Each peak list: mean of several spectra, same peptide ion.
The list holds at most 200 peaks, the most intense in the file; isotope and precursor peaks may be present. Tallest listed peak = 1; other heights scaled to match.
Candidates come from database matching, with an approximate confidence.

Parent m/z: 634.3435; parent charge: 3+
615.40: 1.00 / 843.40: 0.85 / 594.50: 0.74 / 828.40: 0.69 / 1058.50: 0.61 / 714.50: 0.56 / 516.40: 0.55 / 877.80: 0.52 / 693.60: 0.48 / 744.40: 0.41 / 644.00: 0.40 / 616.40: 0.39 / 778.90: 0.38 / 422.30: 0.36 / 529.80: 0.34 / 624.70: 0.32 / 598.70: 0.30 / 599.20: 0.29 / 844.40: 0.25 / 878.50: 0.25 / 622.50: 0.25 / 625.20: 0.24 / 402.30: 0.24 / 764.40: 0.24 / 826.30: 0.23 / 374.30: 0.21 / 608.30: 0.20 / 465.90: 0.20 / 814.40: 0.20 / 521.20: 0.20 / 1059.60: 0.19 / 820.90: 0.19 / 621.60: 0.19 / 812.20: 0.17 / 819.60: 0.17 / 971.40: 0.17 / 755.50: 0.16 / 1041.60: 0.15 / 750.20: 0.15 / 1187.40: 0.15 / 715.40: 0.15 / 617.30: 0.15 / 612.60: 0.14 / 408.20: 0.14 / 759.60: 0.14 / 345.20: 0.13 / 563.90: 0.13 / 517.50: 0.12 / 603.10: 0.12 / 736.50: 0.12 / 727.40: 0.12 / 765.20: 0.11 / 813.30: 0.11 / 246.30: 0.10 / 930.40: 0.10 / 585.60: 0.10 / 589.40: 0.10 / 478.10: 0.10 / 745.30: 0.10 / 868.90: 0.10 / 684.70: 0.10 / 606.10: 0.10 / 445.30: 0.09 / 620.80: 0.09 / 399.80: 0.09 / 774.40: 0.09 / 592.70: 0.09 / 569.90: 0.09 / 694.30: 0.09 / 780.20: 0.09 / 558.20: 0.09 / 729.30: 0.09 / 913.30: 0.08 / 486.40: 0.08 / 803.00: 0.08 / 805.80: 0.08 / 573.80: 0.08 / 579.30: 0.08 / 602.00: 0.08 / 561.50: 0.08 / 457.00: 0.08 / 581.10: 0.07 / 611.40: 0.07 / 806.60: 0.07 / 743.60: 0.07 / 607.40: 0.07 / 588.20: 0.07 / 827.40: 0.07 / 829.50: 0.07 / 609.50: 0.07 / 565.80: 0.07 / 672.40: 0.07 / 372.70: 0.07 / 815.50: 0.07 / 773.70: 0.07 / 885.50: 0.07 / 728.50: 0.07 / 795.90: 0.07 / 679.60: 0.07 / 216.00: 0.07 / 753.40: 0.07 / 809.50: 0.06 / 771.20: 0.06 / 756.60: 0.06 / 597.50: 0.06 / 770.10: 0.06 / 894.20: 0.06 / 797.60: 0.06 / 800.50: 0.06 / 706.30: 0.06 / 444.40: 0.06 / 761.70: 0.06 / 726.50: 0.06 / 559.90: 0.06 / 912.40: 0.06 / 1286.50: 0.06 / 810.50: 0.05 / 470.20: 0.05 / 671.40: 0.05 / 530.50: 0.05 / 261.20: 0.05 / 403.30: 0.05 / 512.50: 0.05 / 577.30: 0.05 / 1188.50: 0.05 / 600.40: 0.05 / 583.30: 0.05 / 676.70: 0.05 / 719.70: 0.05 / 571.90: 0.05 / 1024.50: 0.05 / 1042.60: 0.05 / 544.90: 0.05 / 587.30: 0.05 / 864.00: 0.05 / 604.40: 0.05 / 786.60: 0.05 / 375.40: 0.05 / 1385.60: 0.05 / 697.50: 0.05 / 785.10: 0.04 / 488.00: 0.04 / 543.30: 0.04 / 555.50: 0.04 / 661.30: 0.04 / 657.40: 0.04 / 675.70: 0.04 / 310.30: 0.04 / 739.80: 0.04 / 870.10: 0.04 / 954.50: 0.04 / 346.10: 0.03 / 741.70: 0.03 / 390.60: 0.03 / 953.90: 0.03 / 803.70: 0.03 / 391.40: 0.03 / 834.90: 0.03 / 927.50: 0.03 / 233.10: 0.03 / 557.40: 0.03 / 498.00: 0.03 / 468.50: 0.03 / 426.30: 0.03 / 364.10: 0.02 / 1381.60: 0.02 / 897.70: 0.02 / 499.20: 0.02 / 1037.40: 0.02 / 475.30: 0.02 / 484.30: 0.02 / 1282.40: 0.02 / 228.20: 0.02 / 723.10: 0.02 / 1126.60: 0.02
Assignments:
- 246.30: y2 +VK
- 345.20: y3 +V
- 402.30: y4 +G
- 615.40: y6 +VN
- 714.50: y7 +V
- 971.40: y9 +QE
- 486.40: y9^2+
- 729.30: y14^2+
- 764.40: y15^2+ +A
- 820.90: y16^2+ +L
- 261.20: b2 +M[+15.9949]L
- 374.30: b3 +L
- 445.30: b4 +A
- 744.40: b7 +ANN
- 930.40: b9 +VS
- 465.90: b9^2+
- 1187.40: b11 +QE
- 594.50: b11^2+
- 644.00: b12^2+ +V
- 778.90: b15^2+ +VNG
- 828.40: b16^2+ +V
- 228.20: y2-H2O
- 727.40: b7-NH3
- 819.60: b16-H2O^2+
- 422.30: y8^2+ or b8^2+
- 516.40: y5 or b5
- 529.80: y10^2+ or b10^2+
- 693.60: y13^2+ or b13^2+
- 843.40: y8 or b8
- 877.80: y17^2+ or b17^2+
- 1058.50: b10 or y10
- 375.40: b3 iso1
- 403.30: y4 iso1
- 616.40: y6 iso1
- 715.40: y7 iso1
- 728.50: b7-NH3 iso1
- 745.30: b7 iso1
- 1188.50: b11 iso1
Putative peptide: M[+15.9949]LLAANNVSQEVVNGVVK
Conf.: 99%
Modifications: oxidation on M1
Formula: C81H141N23O27S
Monoisotopic mass: 1900.0088 Da
Intensity explained: 50%
Bond coverage: 10 of 17
From protein: Argininosuccinate synthase (arg12, O94354)
Protein's organism: Schizosaccharomyces pombe
Residues whose order the peaks leave open: M1-L2, A5-N7, V8-S9, Q10-E11, V13-N14, V17-K18

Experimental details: Sample: Schizosaccharomyces pombe. Spectra were acquired by CID fragmentation. Fragment tolerance: 0.5 m/z.